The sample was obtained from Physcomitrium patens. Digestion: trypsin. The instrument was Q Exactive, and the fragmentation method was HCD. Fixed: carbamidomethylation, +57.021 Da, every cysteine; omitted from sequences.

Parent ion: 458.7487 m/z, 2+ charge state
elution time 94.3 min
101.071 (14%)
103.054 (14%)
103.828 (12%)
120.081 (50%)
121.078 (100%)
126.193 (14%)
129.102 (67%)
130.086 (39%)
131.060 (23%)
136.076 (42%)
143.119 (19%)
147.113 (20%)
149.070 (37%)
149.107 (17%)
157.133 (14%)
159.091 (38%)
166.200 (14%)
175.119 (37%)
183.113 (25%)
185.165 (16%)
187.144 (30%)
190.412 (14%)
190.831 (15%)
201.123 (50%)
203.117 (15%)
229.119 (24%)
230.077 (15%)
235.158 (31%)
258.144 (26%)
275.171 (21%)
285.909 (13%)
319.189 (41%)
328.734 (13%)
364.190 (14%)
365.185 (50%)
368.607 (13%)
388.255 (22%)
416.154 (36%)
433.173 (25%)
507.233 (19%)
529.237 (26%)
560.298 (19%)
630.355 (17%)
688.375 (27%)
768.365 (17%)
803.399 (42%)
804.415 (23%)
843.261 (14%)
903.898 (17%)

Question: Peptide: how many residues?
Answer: 7 amino acid residues.

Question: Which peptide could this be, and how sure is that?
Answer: LDNWLQK (0.98)

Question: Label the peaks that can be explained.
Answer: 129.102 = y1-H2O, 201.123 = a2, 803.399 = y6, 130.086 = y1-NH3, 159.091 = imm W, 416.154 = DNW internal, 688.375 = y5, 529.237 = b4, 258.144 = y2-NH3, 229.119 = b2, 388.255 = y3, 275.171 = y2, 147.113 = y1, 101.071 = imm Q

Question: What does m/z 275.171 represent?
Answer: You are looking at y2 at m/z 275.171, which corresponds to the last 2 residues (QK), charge 1+.